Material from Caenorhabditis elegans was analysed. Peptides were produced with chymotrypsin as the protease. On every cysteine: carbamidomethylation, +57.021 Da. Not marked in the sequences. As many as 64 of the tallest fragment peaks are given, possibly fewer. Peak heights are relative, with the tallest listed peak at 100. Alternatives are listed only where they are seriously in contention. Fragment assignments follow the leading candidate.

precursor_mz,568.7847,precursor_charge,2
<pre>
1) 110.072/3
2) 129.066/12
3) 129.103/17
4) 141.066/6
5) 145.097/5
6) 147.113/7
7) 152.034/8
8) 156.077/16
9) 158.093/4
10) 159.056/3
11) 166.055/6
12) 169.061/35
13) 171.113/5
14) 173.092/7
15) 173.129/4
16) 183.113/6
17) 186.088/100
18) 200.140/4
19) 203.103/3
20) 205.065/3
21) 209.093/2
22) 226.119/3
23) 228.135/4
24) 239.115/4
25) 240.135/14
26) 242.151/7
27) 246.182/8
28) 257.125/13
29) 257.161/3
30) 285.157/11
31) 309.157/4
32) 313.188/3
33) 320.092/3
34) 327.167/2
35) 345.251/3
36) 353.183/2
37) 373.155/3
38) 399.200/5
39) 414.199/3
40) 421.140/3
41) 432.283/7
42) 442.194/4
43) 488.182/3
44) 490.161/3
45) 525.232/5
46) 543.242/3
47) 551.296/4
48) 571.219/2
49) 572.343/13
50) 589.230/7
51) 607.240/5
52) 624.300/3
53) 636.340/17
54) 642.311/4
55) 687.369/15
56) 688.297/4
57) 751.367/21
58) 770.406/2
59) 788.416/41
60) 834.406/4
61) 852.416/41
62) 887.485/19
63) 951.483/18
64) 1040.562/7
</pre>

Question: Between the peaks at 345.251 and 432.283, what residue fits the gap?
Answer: Peak-to-peak difference 87.032; matches serine (S), residue mass 87.032.

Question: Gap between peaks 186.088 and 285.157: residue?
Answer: For a gap of 99.069, the match is valine (V), with residue mass 99.068.

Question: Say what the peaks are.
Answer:
m/z 129.103: y1-H2O
m/z 147.113: y1
m/z 158.093: a2
m/z 169.061: b2-NH3
m/z 186.088: b2
m/z 200.140: internal QV-CO
m/z 205.065: internal GM(+15.99)
m/z 228.135: internal QV
m/z 246.182: y2
m/z 257.161: a3
m/z 285.157: b3
m/z 320.092: internal DGM(+15.99)
m/z 345.251: y3
m/z 421.140: internal TDGM(+15.99)
m/z 432.283: y4
m/z 572.343: y6-CH4SO
m/z 636.340: y6
m/z 687.369: y7-CH4SO
m/z 751.367: y7
m/z 788.416: y8-CH4SO
m/z 834.406: y8-H2O
m/z 852.416: y8
m/z 887.485: y9-CH4SO
m/z 951.483: y9

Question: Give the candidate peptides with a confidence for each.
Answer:
#1 GQVTDGM(+15.99)SVVK	almost certain, 99%

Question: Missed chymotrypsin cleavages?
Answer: Zero.

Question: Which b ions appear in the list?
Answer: b2 and b3.

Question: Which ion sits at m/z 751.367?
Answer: m/z 751.367 represents y7, namely the last 7 residues (DGMSVVK), charge 1+.